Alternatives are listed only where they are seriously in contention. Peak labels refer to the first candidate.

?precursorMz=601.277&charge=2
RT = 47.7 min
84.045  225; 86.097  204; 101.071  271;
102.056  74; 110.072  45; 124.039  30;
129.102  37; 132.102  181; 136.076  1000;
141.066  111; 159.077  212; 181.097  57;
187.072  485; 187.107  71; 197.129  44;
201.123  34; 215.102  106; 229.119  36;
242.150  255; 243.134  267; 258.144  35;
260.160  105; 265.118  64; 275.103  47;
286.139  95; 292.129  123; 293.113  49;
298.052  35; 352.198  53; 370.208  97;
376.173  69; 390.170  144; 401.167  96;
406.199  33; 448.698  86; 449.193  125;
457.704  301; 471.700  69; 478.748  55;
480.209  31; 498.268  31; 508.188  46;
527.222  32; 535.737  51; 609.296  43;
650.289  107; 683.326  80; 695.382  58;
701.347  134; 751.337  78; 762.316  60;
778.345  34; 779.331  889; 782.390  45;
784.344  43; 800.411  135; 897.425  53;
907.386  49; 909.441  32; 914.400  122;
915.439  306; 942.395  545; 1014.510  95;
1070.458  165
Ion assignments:
m/z 132.102: y1 +L
m/z 260.160: y2 +Q
m/z 909.441: y7
m/z 293.113: b2 +YE
m/z 650.289: b5 +RSN
m/z 779.331: b6 +E
m/z 390.170: b6 2+
m/z 942.395: b7 +Y
m/z 471.700: b7 2+
m/z 1070.458: b8 +Q
m/z 242.150: y2-H2O
m/z 243.134: y2-NH3
m/z 406.199: y3-NH3
m/z 275.103: b2-H2O
m/z 527.222: b8-NH3 2+
m/z 265.118: a2
m/z 751.337: a6
m/z 914.400: a7
m/z 292.129: internal YQ
m/z 84.045: immonium E-H2O
m/z 86.097: immonium L/I
m/z 101.071: immonium Q
m/z 102.056: immonium E
m/z 136.076: immonium Y
Suggested sequence: YERSNEYQL (99%)
Mods: none; Matched intensity: 58%; Cleavages seen: 5 of 8; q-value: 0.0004; Source protein: Guanine nucleotide-binding protein G(s) subunit alpha isoforms short (GNAS, P63092); Position in protein: 163-171

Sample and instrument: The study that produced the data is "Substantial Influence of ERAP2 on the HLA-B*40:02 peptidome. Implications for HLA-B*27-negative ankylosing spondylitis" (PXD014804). The sample analysed here came from Homo sapiens. Sample conditions: strain: HMy2.C1R transfected with HLA-B*40:02; material: B lymphoblastoid cells; extract: HLA class I-bound peptides (W6/32 immunoaffinity, acid elution). The peptides were not produced by a protease digestion step. Fragmentation by HCD; spectra measured on Q Exactive.